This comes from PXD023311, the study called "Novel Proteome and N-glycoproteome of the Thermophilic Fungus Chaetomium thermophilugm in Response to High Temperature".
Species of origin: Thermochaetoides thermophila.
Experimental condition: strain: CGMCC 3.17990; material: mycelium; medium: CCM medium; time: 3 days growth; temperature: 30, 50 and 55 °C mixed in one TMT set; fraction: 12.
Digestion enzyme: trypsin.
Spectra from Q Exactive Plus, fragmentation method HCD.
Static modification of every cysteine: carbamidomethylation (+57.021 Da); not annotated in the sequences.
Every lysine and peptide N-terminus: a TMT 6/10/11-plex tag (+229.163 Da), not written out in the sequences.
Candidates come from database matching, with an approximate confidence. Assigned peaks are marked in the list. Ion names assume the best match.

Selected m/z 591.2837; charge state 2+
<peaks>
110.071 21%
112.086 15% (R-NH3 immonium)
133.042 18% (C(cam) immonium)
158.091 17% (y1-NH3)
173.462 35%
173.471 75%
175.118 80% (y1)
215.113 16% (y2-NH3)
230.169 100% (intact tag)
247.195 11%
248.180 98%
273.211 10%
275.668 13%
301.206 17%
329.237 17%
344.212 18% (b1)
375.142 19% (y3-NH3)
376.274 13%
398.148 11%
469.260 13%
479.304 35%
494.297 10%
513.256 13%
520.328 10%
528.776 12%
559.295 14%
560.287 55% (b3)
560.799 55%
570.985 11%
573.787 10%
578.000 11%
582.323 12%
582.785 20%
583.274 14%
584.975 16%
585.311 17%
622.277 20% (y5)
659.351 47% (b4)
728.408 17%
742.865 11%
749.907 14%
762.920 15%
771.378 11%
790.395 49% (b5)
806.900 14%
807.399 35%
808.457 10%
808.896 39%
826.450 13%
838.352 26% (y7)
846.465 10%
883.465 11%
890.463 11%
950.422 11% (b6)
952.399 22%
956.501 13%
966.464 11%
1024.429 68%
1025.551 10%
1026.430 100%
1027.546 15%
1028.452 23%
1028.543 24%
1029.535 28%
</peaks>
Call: NSEVMCGR
Match confidence: 0.99
Lower-ranked matches: none close
Mods: only the fixed ones
Chemical formula: C43[13C]4H81N14[15N]O16S2
Theoretical neutral mass: 1180.5532 Da
Precursor error: -0.3 ppm
Matched intensity: 30%
Stretches of unproven order: S2-E3